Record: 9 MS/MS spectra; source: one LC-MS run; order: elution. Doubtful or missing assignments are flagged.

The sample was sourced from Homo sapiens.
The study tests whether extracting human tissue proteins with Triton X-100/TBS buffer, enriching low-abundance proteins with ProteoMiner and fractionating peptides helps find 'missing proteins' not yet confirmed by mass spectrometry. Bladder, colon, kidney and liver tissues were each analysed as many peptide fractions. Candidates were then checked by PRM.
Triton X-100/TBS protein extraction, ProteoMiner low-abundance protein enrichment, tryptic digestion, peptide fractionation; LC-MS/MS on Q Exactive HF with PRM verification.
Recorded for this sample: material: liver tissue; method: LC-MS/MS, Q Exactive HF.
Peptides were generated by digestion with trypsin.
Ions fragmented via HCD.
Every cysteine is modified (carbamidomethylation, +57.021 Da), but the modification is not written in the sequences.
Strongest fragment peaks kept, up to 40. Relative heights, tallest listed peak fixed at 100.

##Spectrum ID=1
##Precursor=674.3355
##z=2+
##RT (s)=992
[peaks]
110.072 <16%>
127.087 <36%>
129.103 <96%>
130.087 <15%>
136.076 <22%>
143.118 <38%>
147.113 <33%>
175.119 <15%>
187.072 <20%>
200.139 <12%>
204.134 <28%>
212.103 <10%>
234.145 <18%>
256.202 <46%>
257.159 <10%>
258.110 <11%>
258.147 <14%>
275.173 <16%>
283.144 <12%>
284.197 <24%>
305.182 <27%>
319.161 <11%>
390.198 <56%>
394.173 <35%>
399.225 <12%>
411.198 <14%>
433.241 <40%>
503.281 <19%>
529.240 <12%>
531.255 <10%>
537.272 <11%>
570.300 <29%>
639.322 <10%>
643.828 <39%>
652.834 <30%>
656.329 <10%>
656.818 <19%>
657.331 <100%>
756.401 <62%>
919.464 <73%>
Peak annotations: 147.113 is y(1)+ | 204.134 is y(2)+ | 305.182 is y(3)+ | 433.241 is y(5)+ | 570.300 is y(6)+ | 657.331 is y(7)+ | 756.401 is y(8)+ | 919.464 is y(9)+ | 129.103 is y(1)-H2O+ | 130.087 is y(1)-NH3+ | 639.322 is y(7)-H2O+ | 411.198 is b(4)-H2O+ | 200.139 is int. AK | 257.159 is int. GAK | 110.072 is imm(H) | 136.076 is imm(Y)
Putative IDs:
1. [+43.0058]-EGAKYVSHGATGK	90%
2. EGAK[+43.0058]YVSHGATGK	10%
The site of the modification is ambiguous.
Calculated monoisotopic mass: 1346.6579 Da; Precursor error: -1.1 ppm; Bond coverage: 8 of 12

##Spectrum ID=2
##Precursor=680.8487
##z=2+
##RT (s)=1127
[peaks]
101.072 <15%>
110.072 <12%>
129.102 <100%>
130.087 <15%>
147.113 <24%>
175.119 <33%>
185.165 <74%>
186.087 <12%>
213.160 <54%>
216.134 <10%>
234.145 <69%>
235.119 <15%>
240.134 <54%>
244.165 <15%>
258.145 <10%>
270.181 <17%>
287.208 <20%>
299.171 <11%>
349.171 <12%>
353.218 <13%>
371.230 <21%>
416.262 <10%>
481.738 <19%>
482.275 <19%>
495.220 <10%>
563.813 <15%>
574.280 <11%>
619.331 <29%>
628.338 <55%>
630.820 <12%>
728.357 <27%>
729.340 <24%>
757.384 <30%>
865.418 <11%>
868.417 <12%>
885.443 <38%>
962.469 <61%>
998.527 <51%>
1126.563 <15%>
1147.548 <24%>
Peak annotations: 147.113 is y(1)+ | 234.145 is y(2)+ | 349.171 is y(3)+ | 728.357 is y(6)+ | 865.418 is y(7)+ | 962.469 is y(8)+ | 481.738 is y(8)++ | 1147.548 is y(10)+ | 574.280 is y(10)++ | 630.820 is y(11)++ | 213.160 is b(2)+ | 270.181 is b(3)+ | 1126.563 is b(10)+ | 129.102 is y(1)-H2O+ | 130.087 is y(1)-NH3+ | 216.134 is y(2)-H2O+ | 185.165 is a(2)+ | 186.087 is int. GQ | 235.119 is int. PH | 299.171 is int. LGQ | 495.220 is int. HELD | 101.072 is imm(Q) | 110.072 is imm(H)
Putative IDs:
1. VLGQPHHELDSK isolated at M+1	90%
Calculated monoisotopic mass: 1358.6943 Da; Bond coverage: 9 of 11

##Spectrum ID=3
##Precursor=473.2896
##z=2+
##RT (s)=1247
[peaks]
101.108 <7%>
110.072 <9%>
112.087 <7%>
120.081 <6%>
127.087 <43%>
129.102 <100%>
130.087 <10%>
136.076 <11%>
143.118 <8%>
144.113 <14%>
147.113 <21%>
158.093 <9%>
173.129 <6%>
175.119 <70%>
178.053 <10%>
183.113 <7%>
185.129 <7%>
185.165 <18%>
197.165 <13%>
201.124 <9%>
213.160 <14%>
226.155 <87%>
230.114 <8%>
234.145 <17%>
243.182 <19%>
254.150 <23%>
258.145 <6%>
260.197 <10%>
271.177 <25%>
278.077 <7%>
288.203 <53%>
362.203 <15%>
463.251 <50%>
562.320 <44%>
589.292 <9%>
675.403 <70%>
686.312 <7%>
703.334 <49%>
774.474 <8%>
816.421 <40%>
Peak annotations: 147.113 is y(1)+ | 234.145 is y(2)+ | 362.203 is y(4)+ | 463.251 is y(5)+ | 562.320 is y(6)+ | 675.403 is y(7)+ | 774.474 is y(8)+ | 271.177 is b(2)+ | 129.102 is y(1)-H2O+ | 130.087 is y(1)-NH3+ | 254.150 is b(2)-NH3+ | 144.113 is a(1)+ | 243.182 is a(2)+ | 230.114 is int. TGA | 258.145 is int. VTG | 101.108 is imm(K)
Putative IDs:
1. [+43.0058]-KVIVTGASK	95%
Calculated monoisotopic mass: 944.5655 Da; Precursor error: -0.9 ppm; Bond coverage: 7 of 8

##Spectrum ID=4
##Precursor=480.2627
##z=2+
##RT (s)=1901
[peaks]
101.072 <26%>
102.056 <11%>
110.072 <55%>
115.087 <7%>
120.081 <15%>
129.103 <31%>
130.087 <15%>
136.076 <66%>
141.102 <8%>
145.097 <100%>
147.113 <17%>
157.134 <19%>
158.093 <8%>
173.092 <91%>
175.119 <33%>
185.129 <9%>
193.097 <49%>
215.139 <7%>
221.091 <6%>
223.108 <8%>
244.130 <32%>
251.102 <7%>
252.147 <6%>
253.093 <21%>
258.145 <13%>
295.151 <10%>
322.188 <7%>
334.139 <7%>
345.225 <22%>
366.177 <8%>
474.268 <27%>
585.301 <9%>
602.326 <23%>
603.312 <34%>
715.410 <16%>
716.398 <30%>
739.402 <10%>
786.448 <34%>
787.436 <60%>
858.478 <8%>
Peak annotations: 175.119 is y(1)+ | 345.225 is y(3)+ | 474.268 is y(4)+ | 603.312 is y(5)+ | 716.398 is y(6)+ | 787.436 is y(7)+ | 858.478 is y(8)+ | 173.092 is b(2)+ | 244.130 is b(3)+ | 158.093 is y(1)-NH3+ | 585.301 is y(5)-H2O+ | 145.097 is a(2)+ | 157.134 is int. AL-CO | 185.129 is int. AL | 102.056 is imm(E)
Putative IDs:
1. TAALQ[+0.9840]EGLR	99%
Calculated monoisotopic mass: 958.5084 Da; Precursor error: +2.6 ppm; Bond coverage: 7 of 8

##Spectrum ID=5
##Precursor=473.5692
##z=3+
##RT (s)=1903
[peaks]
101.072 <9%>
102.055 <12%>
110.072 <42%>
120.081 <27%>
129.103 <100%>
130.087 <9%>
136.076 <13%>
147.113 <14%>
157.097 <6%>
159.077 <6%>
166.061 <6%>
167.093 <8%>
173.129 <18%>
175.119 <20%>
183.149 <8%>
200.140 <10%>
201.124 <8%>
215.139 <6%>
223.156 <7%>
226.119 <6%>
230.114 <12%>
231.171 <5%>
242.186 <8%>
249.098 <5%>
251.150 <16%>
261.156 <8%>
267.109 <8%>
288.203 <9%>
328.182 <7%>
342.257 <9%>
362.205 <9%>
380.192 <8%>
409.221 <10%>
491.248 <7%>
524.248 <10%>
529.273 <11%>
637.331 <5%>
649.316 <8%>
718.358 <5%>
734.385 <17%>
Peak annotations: 147.113 is y(1)+ | 261.156 is y(2)+ | 362.205 is y(3)+ | 491.248 is y(4)+ | 649.316 is y(6)+ | 157.097 is b(2)+ | 130.087 is y(1)-NH3+ | 129.103 is a(2)+ | 242.186 is a(3)+ | 159.077 is int. GT | 223.156 is int. LH-CO | 251.150 is int. LH | 267.109 is int. HQ[+0.9840] | 380.192 is int. LHQ[+0.9840] | 102.055 is imm(E) | 110.072 is imm(H) | 120.081 is imm(F)
Putative IDs:
1. GVLHQ[+0.9840]FSGTETNK	98%
Calculated monoisotopic mass: 1417.6838 Da; Precursor error: +1.4 ppm; Bond coverage: 6 of 12

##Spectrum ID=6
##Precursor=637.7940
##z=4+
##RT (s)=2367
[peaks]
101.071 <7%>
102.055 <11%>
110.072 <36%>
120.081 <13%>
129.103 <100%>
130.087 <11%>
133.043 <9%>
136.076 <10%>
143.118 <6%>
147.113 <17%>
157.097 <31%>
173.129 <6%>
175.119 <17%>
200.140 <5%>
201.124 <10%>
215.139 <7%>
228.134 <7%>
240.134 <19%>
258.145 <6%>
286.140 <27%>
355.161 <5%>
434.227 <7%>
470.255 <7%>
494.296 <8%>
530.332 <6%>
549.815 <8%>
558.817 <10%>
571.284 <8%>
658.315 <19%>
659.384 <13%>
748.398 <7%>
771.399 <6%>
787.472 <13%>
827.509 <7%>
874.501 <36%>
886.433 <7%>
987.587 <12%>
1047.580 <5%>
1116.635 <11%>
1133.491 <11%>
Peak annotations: 147.113 is y(1)+ | 434.227 is y(4)+ | 571.284 is y(5)+ | 658.315 is y(6)+ | 771.399 is y(7)+ | 886.433 is y(8)+ | 1133.491 is y(10)+ | 258.145 is b(2)+ | 129.103 is y(1)-H2O+ | 130.087 is y(1)-NH3+ | 240.134 is b(2)-H2O+ | 355.161 is b(3)-H2O+ | 102.055 is a(1)+ | 101.071 is imm(Q) | 110.072 is imm(H) | 120.081 is imm(F) | 133.043 is imm(C(cam))
Putative IDs:
1. EKDFVCHQGTVLSCDISHDATK isolated at M+1	75%
2. EKDFVCHQ[+0.9840]GTVLSCDISHDATK	10%
Either deamidation, or the instrument picked a heavier isotope.

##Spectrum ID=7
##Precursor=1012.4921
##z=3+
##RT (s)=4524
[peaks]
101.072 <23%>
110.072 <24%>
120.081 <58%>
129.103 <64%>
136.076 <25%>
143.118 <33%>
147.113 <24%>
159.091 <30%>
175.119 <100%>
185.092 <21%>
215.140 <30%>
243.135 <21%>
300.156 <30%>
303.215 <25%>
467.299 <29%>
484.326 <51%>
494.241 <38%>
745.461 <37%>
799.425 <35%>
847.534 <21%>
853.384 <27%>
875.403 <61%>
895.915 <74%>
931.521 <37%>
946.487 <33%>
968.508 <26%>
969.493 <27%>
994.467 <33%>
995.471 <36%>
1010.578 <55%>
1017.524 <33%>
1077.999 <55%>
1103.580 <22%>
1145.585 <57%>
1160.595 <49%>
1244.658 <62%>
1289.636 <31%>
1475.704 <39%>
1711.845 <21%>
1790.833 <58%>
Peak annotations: 175.119 is y(1)+ | 303.215 is y(2)+ | 745.461 is y(6)+ | 931.521 is y(8)+ | 1103.580 is y(10)+ | 1160.595 is y(11)+ | 1289.636 is y(12)+ | 1475.704 is y(14)+ | 1790.833 is y(17)+ | 895.915 is y(17)++ | 799.425 is b(7)+ | 946.487 is b(8)+ | 1017.524 is b(9)+ | 1145.585 is b(10)+ | 1244.658 is b(11)+ | 185.092 is b(3)-H2O++ | 215.140 is int. EL-CO | 243.135 is int. EL | 300.156 is int. ELG | 101.072 is imm(Q) | 120.081 is imm(F)
Putative IDs:
1. KEELGELFAQVPSMGEEGGDADLSIEKR isolated at M+1	90%
Calculated monoisotopic mass: 3033.4601 Da; Bond coverage: 13 of 27

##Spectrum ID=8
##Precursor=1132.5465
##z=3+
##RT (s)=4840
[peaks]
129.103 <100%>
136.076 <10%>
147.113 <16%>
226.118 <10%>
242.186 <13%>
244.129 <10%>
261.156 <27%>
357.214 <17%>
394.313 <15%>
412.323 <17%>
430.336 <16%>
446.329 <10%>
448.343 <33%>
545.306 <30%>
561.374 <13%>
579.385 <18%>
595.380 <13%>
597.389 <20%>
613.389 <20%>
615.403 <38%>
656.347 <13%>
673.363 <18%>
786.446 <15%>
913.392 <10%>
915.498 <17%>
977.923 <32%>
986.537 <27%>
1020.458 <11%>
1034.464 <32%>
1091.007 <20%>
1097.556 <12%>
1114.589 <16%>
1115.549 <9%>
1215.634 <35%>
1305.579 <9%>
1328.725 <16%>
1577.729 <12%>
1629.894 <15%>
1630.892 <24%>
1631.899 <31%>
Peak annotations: 147.113 is y(1)+ | 261.156 is y(2)+ | 545.306 is y(5)+ | 673.363 is y(6)+ | 786.446 is y(7)+ | 915.498 is y(8)+ | 986.537 is y(9)+ | 1114.589 is y(10)+ | 1215.634 is y(11)+ | 1328.725 is y(12)+ | 1577.729 is y(27)++ | 242.186 is b(2)+ | 357.214 is b(3)+ | 913.392 is b(15)++ | 977.923 is b(16)++ | 1034.464 is b(17)++ | 1091.007 is b(18)++ | 129.103 is y(1)-H2O+ | 244.129 is y(2)-NH3+ | 1097.556 is y(10)-NH3+ | 136.076 is imm(Y)
Putative IDs:
1. LKN[+0.9840]SCISEEERDAYEELLTQAEIQGNINK	99%
Calculated monoisotopic mass: 3394.6198 Da; Precursor error: -0.6 ppm; Bond coverage: 14 of 28

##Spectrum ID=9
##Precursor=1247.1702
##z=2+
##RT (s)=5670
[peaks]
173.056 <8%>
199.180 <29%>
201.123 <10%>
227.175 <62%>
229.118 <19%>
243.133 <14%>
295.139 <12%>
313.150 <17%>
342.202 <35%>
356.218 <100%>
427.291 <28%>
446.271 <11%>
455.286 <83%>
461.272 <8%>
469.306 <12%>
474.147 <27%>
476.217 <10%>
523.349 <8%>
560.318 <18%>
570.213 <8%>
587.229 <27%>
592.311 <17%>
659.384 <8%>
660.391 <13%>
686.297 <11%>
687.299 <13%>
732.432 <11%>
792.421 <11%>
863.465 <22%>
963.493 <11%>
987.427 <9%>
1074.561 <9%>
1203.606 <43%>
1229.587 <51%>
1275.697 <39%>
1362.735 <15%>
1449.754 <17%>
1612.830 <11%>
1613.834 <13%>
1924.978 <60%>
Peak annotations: 461.272 is y(4)+ | 592.311 is y(5)+ | 792.421 is y(7)+ | 863.465 is y(8)+ | 1275.697 is y(12)+ | 1362.735 is y(13)+ | 1449.754 is y(14)+ | 1612.830 is y(15)+ | 1924.978 is y(18)+ | 227.175 is b(2)+ | 356.218 is b(3)+ | 455.286 is b(4)+ | 199.180 is a(2)+ | 427.291 is a(4)+ | 201.123 is int. TV | 229.118 is int. EV | 243.133 is int. LE | 295.139 is int. PSQ-H2O | 313.150 is int. PSQ | 342.202 is int. LEV | 476.217 is int. PSQY | 1613.834 is y(15)+ iso1
Putative IDs:
1. LLEVIPSQYSSPTTIATVMNLSK isolated at M+1	90%
Calculated monoisotopic mass: 2491.3244 Da; Bond coverage: 12 of 22